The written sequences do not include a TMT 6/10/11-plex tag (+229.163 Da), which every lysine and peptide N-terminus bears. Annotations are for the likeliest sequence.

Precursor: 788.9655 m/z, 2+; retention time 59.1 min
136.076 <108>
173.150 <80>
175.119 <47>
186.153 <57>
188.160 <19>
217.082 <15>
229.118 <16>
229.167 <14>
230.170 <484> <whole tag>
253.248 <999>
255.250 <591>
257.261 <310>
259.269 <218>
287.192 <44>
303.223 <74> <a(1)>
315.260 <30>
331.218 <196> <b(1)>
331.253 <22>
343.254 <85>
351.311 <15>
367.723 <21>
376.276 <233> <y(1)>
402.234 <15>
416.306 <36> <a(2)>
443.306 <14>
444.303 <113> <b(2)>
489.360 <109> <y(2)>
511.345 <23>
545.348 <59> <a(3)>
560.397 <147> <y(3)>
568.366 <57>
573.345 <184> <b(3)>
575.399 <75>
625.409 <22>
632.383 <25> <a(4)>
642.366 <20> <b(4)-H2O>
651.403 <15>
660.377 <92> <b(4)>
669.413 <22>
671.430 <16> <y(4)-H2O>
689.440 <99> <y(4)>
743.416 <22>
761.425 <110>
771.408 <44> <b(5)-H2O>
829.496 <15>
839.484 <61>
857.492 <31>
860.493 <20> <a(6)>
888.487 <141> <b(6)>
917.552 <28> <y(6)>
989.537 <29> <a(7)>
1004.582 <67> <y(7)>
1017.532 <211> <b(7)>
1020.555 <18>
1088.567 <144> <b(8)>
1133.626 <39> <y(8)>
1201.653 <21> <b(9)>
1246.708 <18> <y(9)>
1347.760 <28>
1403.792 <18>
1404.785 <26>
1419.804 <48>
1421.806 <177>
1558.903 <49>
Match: TLESEVEALK [0.99]
Modifications: only the fixed ones; Calculated monoisotopic mass: 1575.9125 Da; Precursor error: +2.5 ppm; Matched intensity: 43%; Bond coverage: 8 of 9; Stretches of unproven order: E5-V6

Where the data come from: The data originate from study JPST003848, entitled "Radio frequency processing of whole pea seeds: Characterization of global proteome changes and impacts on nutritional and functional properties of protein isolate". The biological material was derived from Lathyrus oleraceus subsp. oleraceus. Sample details: material: seed protein isolate. Cleavage enzyme: trypsin. Measurements were performed with Q Exactive as the instrument.